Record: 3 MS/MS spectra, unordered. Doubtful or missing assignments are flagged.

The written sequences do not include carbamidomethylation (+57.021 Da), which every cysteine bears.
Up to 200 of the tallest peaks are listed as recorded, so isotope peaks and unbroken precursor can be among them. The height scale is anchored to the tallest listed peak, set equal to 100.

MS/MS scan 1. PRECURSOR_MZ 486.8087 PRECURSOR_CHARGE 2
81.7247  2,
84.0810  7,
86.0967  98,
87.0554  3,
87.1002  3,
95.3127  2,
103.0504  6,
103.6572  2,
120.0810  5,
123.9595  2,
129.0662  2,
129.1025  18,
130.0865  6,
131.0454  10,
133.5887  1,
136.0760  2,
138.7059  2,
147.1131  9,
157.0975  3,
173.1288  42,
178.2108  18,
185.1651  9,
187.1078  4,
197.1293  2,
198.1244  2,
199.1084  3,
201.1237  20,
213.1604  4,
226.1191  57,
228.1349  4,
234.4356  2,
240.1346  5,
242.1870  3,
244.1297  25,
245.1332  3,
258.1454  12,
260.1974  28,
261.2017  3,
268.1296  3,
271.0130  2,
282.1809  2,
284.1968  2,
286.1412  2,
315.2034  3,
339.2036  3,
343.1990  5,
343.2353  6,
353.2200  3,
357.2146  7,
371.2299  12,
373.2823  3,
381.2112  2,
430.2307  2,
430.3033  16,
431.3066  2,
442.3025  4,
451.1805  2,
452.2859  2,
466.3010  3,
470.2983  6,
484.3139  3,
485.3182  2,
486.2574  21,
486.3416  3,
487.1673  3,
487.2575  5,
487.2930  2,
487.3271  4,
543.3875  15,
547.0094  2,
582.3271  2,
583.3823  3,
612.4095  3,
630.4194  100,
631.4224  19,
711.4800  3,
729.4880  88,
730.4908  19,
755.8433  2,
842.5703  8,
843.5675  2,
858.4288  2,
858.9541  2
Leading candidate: [+42.0106]-SLVSLGILK picked at isotope +1 (confidence 0.90)
Cleavages seen: 8 of 8
Ions assigned:
  84.0810 imm. K-NH3
  86.0967 imm. L/I
  87.1002 imm. L/I M+1
  129.1025 y1-H2O
  130.0865 y1-NH3
  147.1131 y1
  173.1288 int. SL-CO
  185.1651 int. LV-CO
  187.1078 int. VS
  201.1237 int. SL
  213.1604 int. LV
  240.1346 int. SLG-H2O
  242.1870 y2-H2O
  258.1454 int. SLG
  260.1974 y2
  261.2017 y2 M+1
  284.1968 int. LGI
  357.2146 int. VSLG
  371.2299 int. SLGI
  373.2823 y3
  430.3033 y4
  431.3066 y4 M+1
  543.3875 y5
  612.4095 y6-H2O
  630.4194 y6
  631.4224 y6 M+1
  711.4800 y7-H2O
  729.4880 y7
  730.4908 y7 M+1
  842.5703 y8
  843.5675 y8 M+1

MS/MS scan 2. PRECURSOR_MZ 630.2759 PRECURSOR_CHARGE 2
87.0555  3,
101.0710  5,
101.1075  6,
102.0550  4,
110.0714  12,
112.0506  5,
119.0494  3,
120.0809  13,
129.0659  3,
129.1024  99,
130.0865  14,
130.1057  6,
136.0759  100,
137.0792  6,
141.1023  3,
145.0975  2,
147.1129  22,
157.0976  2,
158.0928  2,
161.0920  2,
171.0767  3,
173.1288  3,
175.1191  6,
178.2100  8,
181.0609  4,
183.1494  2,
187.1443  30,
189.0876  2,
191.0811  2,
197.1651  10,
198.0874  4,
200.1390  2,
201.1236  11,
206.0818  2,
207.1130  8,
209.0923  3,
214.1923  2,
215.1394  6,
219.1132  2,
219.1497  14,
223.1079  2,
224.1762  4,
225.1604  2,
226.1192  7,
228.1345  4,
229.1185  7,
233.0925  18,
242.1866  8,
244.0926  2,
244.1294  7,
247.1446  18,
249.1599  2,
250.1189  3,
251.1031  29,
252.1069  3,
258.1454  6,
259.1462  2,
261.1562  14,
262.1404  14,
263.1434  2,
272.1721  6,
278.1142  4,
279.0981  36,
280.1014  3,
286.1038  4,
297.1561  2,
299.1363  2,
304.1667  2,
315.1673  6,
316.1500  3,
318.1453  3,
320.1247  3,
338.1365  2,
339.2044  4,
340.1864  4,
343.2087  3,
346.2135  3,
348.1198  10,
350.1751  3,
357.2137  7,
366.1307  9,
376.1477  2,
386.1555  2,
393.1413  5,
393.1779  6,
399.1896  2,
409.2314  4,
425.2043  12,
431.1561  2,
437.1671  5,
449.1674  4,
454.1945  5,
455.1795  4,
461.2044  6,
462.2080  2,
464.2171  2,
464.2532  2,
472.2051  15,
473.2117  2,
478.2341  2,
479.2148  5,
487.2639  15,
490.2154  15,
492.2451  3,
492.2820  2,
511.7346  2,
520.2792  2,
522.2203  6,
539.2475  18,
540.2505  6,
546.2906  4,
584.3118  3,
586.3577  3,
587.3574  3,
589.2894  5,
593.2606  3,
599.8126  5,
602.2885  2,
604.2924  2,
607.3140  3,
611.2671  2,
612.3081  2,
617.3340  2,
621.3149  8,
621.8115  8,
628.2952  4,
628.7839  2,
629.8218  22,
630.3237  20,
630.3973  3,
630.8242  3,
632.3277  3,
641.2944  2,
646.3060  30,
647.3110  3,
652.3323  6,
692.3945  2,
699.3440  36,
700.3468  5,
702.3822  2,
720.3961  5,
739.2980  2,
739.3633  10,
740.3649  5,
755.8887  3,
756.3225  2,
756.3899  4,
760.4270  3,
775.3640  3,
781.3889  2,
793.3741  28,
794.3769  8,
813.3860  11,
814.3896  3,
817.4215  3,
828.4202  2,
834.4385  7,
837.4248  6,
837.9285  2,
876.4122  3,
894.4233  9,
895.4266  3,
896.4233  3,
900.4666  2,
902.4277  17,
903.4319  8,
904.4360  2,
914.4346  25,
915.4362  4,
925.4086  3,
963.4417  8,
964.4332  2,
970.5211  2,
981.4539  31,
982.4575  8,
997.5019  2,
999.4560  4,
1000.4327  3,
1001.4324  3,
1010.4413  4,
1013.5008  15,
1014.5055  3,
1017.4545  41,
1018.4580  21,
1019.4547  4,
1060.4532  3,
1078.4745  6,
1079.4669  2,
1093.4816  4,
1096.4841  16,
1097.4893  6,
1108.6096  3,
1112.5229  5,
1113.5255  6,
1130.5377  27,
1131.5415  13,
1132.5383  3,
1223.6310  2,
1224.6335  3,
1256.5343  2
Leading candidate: YN[+0.9840]SINN[+0.9840]GYQGK (confidence 0.75); else YN[+0.9840]SIN[+0.9840]NGYQGK (confidence 0.15)
Ions assigned, taking the likeliest candidate:
  87.0555 imm. N
  101.0710 imm. Q
  101.1075 imm. K
  129.1024 y1-H2O
  130.0865 y1-NH3
  130.1057 y1-H2O M+1
  136.0759 imm. Y
  137.0792 imm. Y M+1
  147.1129 y1
  251.1031 a2
  252.1069 a2 M+1
  279.0981 b2
  280.1014 b2 M+1
  315.1673 y3-NH3
  316.1500 int. N[+0.9840]SI
  338.1365 a3
  348.1198 b3-H2O
  366.1307 b3
  461.2044 b4-H2O
  462.2080 b4-H2O M+1
  478.2341 y4-NH3
  479.2148 b4
  593.2606 b5
  894.4233 y8
  895.4266 y8 M+1
  896.4233 y8 M+2
  963.4417 y9-H2O
  964.4332 y9-NH3
  981.4539 y9
  982.4575 y9 M+1
  1078.4745 y10-H2O
  1079.4669 y10-H2O M+1
  1096.4841 y10
  1097.4893 y10 M+1

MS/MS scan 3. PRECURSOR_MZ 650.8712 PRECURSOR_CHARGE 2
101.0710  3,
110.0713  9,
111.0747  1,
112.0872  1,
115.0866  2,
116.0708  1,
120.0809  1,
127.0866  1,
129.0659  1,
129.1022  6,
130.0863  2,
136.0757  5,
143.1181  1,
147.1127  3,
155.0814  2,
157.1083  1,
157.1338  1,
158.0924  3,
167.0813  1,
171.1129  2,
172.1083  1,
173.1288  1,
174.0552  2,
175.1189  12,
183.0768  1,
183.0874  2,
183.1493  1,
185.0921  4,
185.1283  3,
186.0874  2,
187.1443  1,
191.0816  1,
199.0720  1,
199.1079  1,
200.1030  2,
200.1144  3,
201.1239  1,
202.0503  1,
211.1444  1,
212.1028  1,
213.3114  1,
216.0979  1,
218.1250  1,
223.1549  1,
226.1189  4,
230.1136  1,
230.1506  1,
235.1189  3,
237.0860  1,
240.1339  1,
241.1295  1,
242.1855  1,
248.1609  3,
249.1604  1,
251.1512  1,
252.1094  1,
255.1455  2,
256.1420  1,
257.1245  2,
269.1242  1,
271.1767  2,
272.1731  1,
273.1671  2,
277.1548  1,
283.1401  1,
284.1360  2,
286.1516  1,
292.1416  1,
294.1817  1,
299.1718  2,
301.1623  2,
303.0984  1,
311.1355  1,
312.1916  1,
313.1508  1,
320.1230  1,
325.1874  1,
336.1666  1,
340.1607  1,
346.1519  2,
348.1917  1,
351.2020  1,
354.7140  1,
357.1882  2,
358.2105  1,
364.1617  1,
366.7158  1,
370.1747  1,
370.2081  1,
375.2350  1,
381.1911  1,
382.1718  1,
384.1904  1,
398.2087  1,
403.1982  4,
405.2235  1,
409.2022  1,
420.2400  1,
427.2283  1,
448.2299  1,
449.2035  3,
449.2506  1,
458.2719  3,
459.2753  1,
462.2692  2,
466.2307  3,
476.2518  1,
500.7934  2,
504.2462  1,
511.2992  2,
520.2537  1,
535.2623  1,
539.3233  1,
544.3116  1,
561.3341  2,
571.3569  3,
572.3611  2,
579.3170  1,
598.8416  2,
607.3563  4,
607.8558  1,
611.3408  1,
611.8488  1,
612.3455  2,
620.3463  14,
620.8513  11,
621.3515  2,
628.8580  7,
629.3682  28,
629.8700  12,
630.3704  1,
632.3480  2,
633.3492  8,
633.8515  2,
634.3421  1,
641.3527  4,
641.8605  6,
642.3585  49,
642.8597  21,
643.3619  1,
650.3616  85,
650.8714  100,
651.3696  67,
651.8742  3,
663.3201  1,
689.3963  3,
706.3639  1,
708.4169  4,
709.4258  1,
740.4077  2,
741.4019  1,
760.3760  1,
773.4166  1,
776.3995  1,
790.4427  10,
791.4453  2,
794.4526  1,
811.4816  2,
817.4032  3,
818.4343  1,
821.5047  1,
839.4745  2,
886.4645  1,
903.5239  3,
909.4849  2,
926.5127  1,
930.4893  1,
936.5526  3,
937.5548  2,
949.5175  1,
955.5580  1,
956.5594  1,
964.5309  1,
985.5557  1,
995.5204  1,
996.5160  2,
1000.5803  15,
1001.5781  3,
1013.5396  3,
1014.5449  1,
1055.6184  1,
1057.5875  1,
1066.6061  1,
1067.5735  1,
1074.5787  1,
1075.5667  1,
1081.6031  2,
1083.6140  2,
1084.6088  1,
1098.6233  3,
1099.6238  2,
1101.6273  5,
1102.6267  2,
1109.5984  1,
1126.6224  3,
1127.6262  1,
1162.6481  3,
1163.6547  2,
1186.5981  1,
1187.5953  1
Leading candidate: [+42.0106]-RTPITQVSSIR picked at isotope +1 (confidence 0.90)
Cleavages seen: 9 of 10
Ions assigned:
  101.0710 imm. Q
  112.0872 imm. R-NH3
  157.1083 y1-H2O
  158.0924 y1-NH3
  175.1189 y1
  271.1767 y2-NH3
  272.1731 a2
  283.1401 b2-NH3
  294.1817 int. TPI-H2O
  312.1916 int. TPI
  358.2105 y3-NH3
  370.2081 b6++
  375.2350 y3
  462.2692 y4
  500.7934 y9++
  539.3233 int. PITQV
  544.3116 y5-NH3
  561.3341 y5
  641.8605 precursor-NH3++
  642.3585 precursor-NH3++ M+1
  642.8597 precursor-NH3++ M+2
  643.3619 precursor-NH3++ M+3
  689.3963 y6
  773.4166 y7-NH3
  790.4427 y7
  791.4453 y7 M+1
  903.5239 y8
  995.5204 b9-NH3
  996.5160 b9-NH3 M+1
  1000.5803 y9
  1001.5781 y9 M+1
  1083.6140 y10-H2O
  1084.6088 y10-H2O M+1
  1101.6273 y10
  1102.6267 y10 M+1

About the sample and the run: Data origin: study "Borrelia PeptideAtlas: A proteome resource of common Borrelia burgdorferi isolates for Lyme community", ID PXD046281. Taxon: Borreliella burgdorferi. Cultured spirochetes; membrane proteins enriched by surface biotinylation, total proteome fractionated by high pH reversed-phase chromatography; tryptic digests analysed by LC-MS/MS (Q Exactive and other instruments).